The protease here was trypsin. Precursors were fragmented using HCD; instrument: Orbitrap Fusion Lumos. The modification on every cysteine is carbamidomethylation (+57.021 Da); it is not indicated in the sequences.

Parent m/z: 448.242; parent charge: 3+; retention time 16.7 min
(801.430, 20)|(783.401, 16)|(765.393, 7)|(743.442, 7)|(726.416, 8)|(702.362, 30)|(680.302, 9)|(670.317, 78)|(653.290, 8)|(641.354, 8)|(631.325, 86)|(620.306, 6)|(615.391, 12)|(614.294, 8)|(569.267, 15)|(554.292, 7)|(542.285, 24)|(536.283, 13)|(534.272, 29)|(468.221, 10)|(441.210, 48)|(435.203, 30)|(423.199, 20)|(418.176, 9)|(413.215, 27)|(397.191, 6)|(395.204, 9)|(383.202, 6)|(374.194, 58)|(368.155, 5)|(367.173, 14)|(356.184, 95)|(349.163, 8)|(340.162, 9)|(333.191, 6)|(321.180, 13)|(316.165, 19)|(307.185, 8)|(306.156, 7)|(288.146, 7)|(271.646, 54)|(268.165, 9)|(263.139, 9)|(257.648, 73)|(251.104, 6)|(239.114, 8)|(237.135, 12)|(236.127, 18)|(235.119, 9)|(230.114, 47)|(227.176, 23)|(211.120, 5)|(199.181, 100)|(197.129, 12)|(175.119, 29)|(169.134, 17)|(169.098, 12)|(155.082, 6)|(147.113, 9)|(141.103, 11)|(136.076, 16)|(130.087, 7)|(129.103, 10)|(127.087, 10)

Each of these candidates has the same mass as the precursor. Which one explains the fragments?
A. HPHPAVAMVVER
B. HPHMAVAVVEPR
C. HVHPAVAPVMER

Option C. Counting the matched b and y ions gives 2 for A, 3 for B and 14 for C.

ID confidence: 99%
Annotated peaks: int(PA-28) at 141.103, int(PA) at 169.098, int(PV-28) at 169.134, y1 at 175.119, int(PV) at 197.129, int(HP) at 235.119, b4(2+) at 236.127, b2 at 237.135, int(PAV) at 268.165, b5(2+) at 271.646, int(HPA) at 306.156, y5(2+) at 316.165, b6(2+) at 321.180, b3-18 at 356.184, b3 at 374.194, y3-17 at 418.176, y3 at 435.203, y4 at 534.272, b5 at 542.285, y5-17 at 614.294, y5 at 631.325, b6 at 641.354, y6 at 702.362, y7 at 801.430